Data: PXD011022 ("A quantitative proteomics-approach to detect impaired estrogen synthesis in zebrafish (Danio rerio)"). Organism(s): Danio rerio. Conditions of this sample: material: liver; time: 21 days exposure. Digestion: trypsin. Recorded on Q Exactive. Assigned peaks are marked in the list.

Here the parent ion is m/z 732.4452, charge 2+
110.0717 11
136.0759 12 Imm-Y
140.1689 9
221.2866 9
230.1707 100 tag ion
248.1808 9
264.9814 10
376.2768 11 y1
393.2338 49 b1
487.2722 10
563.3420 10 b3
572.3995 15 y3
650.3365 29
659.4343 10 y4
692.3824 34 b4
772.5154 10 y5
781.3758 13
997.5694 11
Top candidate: (tmt)-YIGEISPVK(tmt)
How sure: high, 99%
Modifications: a TMT 6/10/11-plex tag on the N-terminus and a TMT 6/10/11-plex tag on K9
Calculated mass: 1462.8801 Da
Error: -2.9 ppm
Backbone bonds with an ion: 6 of 8
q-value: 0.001
Species: Danio rerio
Order not fixed by the main ion series: I2-G3, P7-V8